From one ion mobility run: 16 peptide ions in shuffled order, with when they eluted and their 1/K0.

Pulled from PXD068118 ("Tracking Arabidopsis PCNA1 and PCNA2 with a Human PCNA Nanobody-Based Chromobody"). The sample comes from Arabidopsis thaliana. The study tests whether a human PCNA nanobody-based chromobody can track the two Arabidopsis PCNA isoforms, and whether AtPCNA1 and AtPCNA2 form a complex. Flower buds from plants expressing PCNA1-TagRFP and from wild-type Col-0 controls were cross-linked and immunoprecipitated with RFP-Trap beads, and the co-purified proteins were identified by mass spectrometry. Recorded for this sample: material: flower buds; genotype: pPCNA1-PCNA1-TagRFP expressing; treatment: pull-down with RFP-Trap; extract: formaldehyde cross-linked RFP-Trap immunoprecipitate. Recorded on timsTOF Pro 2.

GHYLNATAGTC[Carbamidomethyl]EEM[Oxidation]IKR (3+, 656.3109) RT 15.5 min; 1/K0 = 0.906
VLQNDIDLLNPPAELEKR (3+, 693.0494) RT 59.2 min; 1/K0 = 0.906
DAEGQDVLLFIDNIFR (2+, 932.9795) RT 81.5 min; 1/K0 = 1.116
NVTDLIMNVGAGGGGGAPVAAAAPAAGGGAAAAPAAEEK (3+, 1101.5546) RT 62.9 min; 1/K0 = 1.052
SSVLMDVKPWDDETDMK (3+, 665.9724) RT 52.5 min; 1/K0 = 0.846
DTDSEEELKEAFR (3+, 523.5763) RT 32.6 min; 1/K0 = 0.809
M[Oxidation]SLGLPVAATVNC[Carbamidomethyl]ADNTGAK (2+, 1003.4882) RT 47.1 min; 1/K0 = 1.153
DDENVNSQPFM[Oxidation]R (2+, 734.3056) RT 17.7 min; 1/K0 = 0.950
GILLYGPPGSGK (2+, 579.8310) RT 43.0 min; 1/K0 = 0.889
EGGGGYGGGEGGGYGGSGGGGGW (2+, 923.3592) RT 26.8 min; 1/K0 = 1.023
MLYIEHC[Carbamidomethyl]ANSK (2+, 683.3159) RT 19.5 min; 1/K0 = 0.972
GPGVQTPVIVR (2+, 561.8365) RT 32.4 min; 1/K0 = 0.853
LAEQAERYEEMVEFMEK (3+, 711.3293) RT 59.2 min; 1/K0 = 0.861
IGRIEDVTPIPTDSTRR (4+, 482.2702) RT 31.5 min; 1/K0 = 0.797
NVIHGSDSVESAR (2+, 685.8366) RT 12.9 min; 1/K0 = 0.941
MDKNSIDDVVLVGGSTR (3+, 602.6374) RT 41.6 min; 1/K0 = 0.824